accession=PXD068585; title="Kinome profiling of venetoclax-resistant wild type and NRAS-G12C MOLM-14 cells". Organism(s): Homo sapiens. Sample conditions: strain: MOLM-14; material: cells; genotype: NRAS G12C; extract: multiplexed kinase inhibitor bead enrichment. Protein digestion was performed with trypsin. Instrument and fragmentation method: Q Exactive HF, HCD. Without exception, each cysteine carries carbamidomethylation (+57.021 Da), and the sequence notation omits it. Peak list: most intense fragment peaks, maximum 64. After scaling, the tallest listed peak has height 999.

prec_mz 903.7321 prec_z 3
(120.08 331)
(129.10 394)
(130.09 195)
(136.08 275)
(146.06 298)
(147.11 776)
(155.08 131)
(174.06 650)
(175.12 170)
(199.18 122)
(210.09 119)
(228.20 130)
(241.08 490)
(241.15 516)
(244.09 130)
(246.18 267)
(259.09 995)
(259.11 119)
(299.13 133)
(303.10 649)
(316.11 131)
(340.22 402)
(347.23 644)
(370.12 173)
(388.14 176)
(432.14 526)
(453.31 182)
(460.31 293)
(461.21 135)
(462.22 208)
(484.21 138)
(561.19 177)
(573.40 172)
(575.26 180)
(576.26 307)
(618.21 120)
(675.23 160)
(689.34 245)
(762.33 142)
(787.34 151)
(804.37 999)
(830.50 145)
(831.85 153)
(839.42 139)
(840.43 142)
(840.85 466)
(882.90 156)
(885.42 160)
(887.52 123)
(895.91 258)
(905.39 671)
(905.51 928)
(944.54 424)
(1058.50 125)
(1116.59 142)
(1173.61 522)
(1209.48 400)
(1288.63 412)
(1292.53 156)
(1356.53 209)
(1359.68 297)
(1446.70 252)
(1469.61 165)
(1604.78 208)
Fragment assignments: 147.11 is y1, 246.18 is y2, 347.23 is y3, 460.31 is y4, 573.40 is y5, 830.50 is y7, 887.52 is y8, 944.54 is y9, 1116.59 is y11, 1173.61 is y12, 1288.63 is y13, 1359.68 is y14, 1446.70 is y15, 1604.78 is y17, 174.06 is b1, 303.10 is b2, 432.14 is b3, 561.19 is b4, 618.21 is b5, 675.23 is b6, 129.10 is y1-H2O, 130.09 is y1-NH3, 146.06 is a1, 244.09 is internal EGG, 316.11 is internal EEG, 370.12 is internal EEE-H2O, 388.14 is internal EEE
Ranking:
  (+42.01)-MEEEGGSSGGAAGTSADGGDGGEQLLTVK (99%)
Calculated monoisotopic mass: 2708.1719 Da
Backbone bonds with an ion: 20 of 28
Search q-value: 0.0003
Source protein: Ribosomal protein S6 kinase alpha-5 (RPS6KA5, O75582)
Organism: Homo sapiens
Measured neutral mass: 2708.174 Da
Order not shown by the fragments: S7-A12, G13-T14, G19-D20, E23-Q24